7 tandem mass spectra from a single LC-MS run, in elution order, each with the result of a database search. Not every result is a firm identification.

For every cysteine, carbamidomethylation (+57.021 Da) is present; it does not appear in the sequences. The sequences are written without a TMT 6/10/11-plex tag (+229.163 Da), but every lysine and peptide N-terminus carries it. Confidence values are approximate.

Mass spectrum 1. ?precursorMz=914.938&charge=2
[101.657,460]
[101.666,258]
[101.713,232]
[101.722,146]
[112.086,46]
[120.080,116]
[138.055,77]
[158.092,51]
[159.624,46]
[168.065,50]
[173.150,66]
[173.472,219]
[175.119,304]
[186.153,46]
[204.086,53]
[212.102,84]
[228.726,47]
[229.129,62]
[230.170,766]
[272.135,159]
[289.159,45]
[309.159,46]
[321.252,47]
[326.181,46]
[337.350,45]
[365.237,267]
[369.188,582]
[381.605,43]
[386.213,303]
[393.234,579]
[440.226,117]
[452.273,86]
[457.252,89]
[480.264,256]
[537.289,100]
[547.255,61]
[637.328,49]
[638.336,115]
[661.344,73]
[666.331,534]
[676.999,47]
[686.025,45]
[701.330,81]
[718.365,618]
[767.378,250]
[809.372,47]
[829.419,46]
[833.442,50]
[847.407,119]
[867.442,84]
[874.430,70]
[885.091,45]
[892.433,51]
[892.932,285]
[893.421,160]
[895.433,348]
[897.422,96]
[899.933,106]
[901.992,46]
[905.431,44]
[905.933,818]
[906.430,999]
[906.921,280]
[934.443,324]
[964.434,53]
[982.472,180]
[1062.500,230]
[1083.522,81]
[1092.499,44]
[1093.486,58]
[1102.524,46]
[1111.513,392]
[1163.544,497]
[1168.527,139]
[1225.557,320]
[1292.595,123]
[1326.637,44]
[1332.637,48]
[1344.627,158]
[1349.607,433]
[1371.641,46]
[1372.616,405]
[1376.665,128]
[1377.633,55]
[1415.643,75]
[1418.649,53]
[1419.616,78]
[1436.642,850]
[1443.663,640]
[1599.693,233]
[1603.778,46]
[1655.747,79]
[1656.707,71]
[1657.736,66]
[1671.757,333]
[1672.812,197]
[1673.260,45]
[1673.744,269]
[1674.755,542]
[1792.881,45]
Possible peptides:
* YSGETQSEGGFAPNR	firm
Calculated monoisotopic mass: 1827.8590 Da; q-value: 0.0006; Observed mass: 1827.861 Da
Annotation:
175.119: y1
289.159: y2
386.213: y3
457.252: y4
661.344: y6
718.365: y7
847.407: y8
934.443: y9
1062.500: y10
1163.544: y11
1292.595: y12
1349.607: y13
1436.642: y14
393.234: b1
480.264: b2
537.289: b3
666.331: b4
767.378: b5
895.433: b6
982.472: b7
1111.513: b8
1168.527: b9
1225.557: b10
1372.616: b11
1443.663: b12
158.092: y1-NH3
272.135: y2-NH3
369.188: y3-NH3
440.226: y4-NH3
701.330: y7-NH3
1419.616: y14-NH3
365.237: a1
452.273: a2
638.336: a4
867.442: a6
1083.522: a8
1344.627: a11
905.933: precursor-H2O++
906.430: precursor-NH3++
212.102: PN internal
112.086: immonium R-NH3
120.080: immonium F
230.170: cleaved tag

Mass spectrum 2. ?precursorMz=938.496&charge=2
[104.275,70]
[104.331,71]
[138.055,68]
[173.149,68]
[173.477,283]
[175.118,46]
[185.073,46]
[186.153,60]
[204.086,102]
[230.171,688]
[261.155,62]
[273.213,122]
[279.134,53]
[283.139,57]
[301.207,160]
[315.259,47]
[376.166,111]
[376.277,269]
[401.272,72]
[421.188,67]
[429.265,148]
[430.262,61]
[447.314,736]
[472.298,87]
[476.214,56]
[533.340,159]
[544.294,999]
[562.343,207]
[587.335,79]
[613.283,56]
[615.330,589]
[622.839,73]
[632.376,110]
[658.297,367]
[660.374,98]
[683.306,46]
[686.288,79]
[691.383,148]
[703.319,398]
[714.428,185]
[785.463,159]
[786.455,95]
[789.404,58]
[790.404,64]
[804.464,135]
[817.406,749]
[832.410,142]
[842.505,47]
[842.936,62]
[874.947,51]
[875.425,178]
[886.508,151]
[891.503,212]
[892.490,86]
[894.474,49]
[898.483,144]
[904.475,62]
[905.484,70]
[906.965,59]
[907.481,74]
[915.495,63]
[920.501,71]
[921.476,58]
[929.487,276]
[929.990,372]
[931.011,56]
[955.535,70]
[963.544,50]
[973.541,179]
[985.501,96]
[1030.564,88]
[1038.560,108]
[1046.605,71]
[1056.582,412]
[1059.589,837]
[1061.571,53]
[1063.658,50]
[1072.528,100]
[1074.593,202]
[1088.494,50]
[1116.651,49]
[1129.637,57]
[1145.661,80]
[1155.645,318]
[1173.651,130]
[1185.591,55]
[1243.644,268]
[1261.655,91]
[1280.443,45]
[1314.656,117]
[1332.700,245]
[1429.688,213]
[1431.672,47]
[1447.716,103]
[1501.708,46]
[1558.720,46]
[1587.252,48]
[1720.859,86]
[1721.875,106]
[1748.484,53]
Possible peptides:
* AQDAW[Oxidation]PASLEDAK	good
Calculated monoisotopic mass: 1874.9780 Da; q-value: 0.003; Observed mass: 1874.977 Da
Annotation:
376.277: y1
447.314: y2
562.343: y3
691.383: y4
804.464: y5
891.503: y6
1059.589: y8
1261.655: y9
1332.700: y10
1447.716: y11
301.207: b1
429.265: b2
544.294: b3
615.330: b4
817.406: b5
985.501: b7
1072.528: b8
1185.591: b9
1314.656: b10
1429.688: b11
786.455: y5-H2O
1243.644: y9-H2O
273.213: a1
401.272: a2
587.335: a4
929.487: precursor-H2O++
929.990: precursor-NH3++
613.283: PASLED internal
230.171: cleaved tag

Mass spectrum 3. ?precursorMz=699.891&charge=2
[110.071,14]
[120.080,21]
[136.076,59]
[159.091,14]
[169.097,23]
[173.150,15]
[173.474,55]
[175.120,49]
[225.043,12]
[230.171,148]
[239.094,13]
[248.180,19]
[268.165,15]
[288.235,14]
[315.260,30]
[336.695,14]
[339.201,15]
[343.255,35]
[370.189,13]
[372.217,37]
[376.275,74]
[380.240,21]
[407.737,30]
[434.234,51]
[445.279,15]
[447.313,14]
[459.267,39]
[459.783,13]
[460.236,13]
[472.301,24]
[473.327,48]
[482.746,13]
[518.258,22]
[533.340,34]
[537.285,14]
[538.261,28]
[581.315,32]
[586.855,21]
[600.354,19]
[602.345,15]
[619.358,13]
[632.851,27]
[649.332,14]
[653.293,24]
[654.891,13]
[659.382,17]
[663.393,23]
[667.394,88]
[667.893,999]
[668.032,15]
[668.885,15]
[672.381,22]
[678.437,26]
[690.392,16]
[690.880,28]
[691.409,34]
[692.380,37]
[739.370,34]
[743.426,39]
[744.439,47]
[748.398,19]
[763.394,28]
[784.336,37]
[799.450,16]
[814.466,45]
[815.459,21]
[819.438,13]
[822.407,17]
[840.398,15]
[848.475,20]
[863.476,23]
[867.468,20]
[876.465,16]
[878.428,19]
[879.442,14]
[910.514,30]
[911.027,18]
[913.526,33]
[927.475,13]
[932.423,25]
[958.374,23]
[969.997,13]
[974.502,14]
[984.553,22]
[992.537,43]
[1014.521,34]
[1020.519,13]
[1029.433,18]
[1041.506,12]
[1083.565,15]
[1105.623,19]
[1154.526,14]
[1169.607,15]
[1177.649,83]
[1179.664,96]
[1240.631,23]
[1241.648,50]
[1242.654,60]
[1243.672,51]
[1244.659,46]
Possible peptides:
* LEQM[Dioxidation]LM[Oxidation]K	tentative
Observed mass: 1397.767 Da
Annotation:
376.275: y1
927.475: y5
343.255: b1
472.301: b2
600.354: b3
763.394: b4
876.465: b5
619.358: y3-NH3
315.260: a1
848.475: a5
667.893: precursor-CH4SO++
690.880: precursor-H2O++
230.171: cleaved tag

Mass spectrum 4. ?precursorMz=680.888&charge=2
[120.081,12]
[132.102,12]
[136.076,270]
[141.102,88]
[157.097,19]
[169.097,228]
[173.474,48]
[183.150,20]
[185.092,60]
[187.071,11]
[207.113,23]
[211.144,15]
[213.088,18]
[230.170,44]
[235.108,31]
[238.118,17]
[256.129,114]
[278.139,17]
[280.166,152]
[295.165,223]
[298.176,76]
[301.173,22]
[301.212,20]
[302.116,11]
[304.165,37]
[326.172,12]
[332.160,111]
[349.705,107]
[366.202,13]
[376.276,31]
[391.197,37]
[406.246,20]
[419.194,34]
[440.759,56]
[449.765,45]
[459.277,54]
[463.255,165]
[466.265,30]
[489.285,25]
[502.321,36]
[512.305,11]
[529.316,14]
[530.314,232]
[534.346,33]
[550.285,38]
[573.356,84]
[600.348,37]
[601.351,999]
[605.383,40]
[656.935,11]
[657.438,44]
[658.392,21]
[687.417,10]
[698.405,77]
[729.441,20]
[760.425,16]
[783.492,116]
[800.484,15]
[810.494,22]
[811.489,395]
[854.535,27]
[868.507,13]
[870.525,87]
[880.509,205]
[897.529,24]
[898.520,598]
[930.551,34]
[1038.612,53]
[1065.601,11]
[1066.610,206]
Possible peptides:
* AGTAAPISPAYL	firm
Calculated monoisotopic mass: 1359.7601 Da; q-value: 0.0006; Observed mass: 1359.761 Da
Annotation:
132.102: y1
295.165: y2
366.202: y3
463.255: y4
550.285: y5
760.425: y7
459.277: b3
530.314: b4
601.351: b5
698.405: b6
811.489: b7
898.520: b8
1066.610: b10
512.305: b4-H2O
880.509: b8-H2O
502.321: a4
573.356: a5
783.492: a7
870.525: a8
1038.612: a10
141.102: AP-CO internal
157.097: SP-CO internal
169.097: AP internal
183.150: PI-CO internal
185.092: SP internal
207.113: AY-CO internal
211.144: PI internal
235.108: AY internal
238.118: SPA-H2O internal
256.129: SPA internal
280.166: PIS-H2O internal
298.176: PIS internal
332.160: PAY internal
419.194: SPAY internal
466.265: PISPA internal
136.076: immonium Y
230.170: cleaved tag

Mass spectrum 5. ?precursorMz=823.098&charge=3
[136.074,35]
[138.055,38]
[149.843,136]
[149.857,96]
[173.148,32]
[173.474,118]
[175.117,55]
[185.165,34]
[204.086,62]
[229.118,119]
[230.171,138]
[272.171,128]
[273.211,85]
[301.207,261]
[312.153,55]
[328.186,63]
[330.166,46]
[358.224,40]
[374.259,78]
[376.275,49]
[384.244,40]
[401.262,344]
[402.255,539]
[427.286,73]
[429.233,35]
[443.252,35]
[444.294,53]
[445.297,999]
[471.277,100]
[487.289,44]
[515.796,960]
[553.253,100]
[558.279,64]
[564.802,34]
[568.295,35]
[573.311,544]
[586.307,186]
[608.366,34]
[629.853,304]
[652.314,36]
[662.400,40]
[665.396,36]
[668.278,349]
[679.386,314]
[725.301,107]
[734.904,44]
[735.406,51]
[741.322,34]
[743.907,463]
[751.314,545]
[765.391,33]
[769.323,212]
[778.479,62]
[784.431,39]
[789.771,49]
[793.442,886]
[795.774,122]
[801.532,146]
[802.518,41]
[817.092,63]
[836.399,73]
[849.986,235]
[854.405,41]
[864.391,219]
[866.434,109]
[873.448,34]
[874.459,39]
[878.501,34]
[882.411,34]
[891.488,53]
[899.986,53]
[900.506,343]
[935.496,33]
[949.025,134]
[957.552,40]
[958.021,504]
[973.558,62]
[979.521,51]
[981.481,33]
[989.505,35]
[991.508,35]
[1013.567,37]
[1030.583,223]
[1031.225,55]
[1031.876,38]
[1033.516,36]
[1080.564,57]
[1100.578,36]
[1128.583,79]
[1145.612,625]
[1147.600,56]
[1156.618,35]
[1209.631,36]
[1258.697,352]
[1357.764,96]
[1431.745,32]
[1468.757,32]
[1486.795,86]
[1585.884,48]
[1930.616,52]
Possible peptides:
* HLQGITYNTETLTLENSFR as its M+1 isotope	tentative
* HLQGITYN[Deamidated]TETLTLENSFR	speculative
Deamidation and a 13C precursor both add about 1 Da.
Observed mass: 2466.272 Da (M+1 peak)
Annotation, assuming the first:
175.117: y1
652.314: y5
765.391: y6
866.434: y7
979.521: y8
1080.564: y9
1209.631: y10
608.366: b3
665.396: b4
778.479: b5
1156.618: b8
836.399: y14-NH3++
817.092: precursor-NH3+++
136.074: immonium Y
230.171: cleaved tag

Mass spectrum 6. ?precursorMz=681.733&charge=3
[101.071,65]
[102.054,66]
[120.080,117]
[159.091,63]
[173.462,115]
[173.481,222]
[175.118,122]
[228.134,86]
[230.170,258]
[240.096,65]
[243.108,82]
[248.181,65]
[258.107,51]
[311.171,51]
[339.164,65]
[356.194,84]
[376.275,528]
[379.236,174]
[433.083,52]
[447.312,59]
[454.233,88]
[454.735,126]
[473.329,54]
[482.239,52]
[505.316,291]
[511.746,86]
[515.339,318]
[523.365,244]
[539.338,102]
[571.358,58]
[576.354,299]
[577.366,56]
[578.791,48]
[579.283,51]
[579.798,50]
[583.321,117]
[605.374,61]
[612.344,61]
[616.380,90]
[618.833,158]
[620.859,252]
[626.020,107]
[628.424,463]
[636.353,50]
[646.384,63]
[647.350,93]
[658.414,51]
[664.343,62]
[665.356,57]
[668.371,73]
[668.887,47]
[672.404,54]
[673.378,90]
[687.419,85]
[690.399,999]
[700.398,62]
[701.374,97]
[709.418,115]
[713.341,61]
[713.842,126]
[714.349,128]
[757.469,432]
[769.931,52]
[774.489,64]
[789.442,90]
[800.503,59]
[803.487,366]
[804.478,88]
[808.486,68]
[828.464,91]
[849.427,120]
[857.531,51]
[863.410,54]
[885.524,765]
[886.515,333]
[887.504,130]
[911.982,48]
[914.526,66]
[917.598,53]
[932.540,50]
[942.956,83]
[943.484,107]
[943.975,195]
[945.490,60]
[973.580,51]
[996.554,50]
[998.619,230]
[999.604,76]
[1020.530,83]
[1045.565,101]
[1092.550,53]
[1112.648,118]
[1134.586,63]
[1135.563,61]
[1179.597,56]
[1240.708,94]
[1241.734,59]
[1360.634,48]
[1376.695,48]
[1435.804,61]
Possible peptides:
* TIALEQLNQINAEK	firm
Calculated monoisotopic mass: 2042.1777 Da; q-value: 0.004; Observed mass: 2042.177 Da
Annotation:
376.275: y1
505.316: y2
576.354: y3
690.399: y4
803.487: y5
515.339: b3
628.424: b4
757.469: b5
885.524: b6
998.619: b7
1112.648: b8
1240.708: b9
673.378: y4-NH3
914.526: y6-NH3
857.531: a6
228.134: LN internal
240.096: EQ-H2O internal
243.108: NQ internal
258.107: EQ internal
356.194: QLN internal
101.071: immonium Q
102.054: immonium E
230.170: cleaved tag

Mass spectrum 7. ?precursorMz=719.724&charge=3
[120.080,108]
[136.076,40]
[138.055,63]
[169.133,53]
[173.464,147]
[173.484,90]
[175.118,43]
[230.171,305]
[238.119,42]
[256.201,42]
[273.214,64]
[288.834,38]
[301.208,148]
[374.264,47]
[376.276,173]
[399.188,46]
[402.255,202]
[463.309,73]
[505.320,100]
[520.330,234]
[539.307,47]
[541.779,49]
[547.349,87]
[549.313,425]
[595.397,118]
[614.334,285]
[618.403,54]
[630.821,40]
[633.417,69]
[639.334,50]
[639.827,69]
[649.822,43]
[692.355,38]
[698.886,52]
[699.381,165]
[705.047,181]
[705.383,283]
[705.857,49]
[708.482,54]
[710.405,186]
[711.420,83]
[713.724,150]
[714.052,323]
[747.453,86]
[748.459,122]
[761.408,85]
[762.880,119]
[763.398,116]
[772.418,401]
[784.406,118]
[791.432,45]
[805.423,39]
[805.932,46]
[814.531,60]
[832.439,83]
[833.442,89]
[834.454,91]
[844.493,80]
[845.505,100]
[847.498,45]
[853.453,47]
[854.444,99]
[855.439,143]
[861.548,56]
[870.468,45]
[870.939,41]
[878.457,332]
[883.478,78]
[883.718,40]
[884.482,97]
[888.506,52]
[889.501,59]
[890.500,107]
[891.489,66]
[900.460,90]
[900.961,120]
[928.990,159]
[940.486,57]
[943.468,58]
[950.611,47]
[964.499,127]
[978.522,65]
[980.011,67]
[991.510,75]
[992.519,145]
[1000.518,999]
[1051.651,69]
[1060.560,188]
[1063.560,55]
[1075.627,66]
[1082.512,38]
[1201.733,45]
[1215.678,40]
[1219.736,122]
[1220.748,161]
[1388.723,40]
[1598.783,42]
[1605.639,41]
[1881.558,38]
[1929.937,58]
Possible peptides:
* ATPDFALDNTLNLGSK plus a sodium ion in place of a proton (+21.982 Da), site not determined	good
Observed mass: 2156.150 Da
Annotation:
376.276: y1
463.309: y2
520.330: y3
633.417: y4
747.453: y5
1075.627: y8
698.886: y11++
772.418: y12++
878.457: y14++
928.990: y15++
301.208: b1
402.255: b2
614.334: b4
761.408: b5
832.439: b6
273.214: a1
374.264: a2
713.724: precursor-H2O+++
714.052: precursor-NH3+++
120.080: immonium F
230.171: cleaved tag
833.442: b6 isotope

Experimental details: The sample material stems from Chlamydomonas reinhardtii. Experimental condition: material: extracellular vesicles from culture medium. Peptides were generated by digestion with trypsin. The fragmentation method was HCD, and the measurements were made on Orbitrap Fusion.